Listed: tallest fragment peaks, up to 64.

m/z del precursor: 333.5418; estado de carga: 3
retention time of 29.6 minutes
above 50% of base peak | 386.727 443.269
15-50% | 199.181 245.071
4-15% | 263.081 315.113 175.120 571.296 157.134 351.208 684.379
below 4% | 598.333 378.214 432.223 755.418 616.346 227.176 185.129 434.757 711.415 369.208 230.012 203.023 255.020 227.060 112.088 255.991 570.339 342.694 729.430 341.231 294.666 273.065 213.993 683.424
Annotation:
175.120 y1
432.223 y3
294.666 y4^2
351.208 y5^2
386.727 y6^2
443.269 y7^2
227.176 b2
571.296 y4-NH3
684.379 y5-NH3
342.694 y5-NH3^2
755.418 y6-NH3
378.214 y6-NH3^2
434.757 y7-NH3^2
199.181 a2
157.134 internal-IA-CO
185.129 internal-IA
341.231 internal-ALR
112.088 imm R-NH3
Peptide matches:
1) LIALRQER 99%
Calculated mass: 997.6033 Da; Share of listed intensity explained: 77%; Bond coverage: 6 of 7; Protein: Serine/Arginine-related protein 53 (RSRC1, Q96IZ7); Location: 320-327; Species: Homo sapiens; Observed mass: 997.604 Da

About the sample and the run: This sample is of Homo sapiens origin. Proteolytic enzyme: trypsin. Spectra were acquired by HCD fragmentation.